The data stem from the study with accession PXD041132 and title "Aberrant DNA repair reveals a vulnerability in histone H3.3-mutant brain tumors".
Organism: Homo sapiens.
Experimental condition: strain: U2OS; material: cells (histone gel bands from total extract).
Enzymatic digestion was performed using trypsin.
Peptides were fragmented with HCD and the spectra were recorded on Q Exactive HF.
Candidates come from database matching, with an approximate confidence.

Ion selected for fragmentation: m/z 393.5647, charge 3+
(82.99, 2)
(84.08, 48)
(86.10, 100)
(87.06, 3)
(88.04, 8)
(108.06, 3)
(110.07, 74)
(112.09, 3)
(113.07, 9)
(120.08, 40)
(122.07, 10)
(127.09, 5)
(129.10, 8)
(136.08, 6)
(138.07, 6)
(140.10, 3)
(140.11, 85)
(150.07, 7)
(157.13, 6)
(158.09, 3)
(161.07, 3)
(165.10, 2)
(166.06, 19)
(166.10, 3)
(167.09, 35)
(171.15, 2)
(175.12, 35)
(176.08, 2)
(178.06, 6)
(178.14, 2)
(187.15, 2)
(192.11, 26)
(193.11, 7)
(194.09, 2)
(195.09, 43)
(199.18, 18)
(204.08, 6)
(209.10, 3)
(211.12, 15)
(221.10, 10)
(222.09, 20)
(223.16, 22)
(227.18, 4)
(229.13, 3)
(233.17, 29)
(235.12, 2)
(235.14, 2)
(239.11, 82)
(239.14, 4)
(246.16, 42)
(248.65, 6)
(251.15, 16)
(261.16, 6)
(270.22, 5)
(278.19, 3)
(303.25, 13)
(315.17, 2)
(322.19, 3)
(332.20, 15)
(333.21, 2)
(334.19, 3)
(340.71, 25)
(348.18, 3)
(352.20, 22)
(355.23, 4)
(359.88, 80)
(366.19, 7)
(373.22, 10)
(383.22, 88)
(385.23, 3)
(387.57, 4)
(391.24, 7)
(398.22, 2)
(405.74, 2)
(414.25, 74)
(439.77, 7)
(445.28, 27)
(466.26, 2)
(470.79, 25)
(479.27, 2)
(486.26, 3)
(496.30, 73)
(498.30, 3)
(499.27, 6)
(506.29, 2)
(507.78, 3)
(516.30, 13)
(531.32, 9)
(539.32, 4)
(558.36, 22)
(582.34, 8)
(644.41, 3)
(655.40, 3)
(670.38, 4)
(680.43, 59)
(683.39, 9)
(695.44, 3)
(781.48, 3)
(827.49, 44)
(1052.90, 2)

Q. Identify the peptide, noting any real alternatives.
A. THIFK(+56.03)IHAR
Confidence in the match: probable, 90%

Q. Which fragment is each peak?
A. 175.12 y1, 246.16 y2, 383.22 y3, 192.11 y3++, 496.30 y4, 248.65 y4++, 680.43 y5, 340.71 y5++, 827.49 y6, 414.25 y6++, 470.79 y7++, 539.32 y8++, 359.88 y8+++, 239.11 b2, 352.20 b3, 499.27 b4, 683.39 b5, 158.09 y1-NH3, 229.13 y2-NH3, 366.19 y3-NH3, 479.27 y4-NH3, 332.20 y5-NH3++, 221.10 b2-H2O, 334.19 b3-H2O, 211.12 a2, 387.57 p-H2O+++, 209.10 internal HA, 223.16 internal HI-CO, 233.17 internal IF-CO, 251.15 internal HI, 261.16 internal IF, 322.19 internal IHA, 398.22 internal HIF, 445.28 internal IFK(+56.03), 558.36 internal IFK(+56.03)I, 582.34 internal HIFK(+56.03), 86.10 L/I immonium, 110.07 H immonium, 112.09 R-NH3 immonium, 120.08 F immonium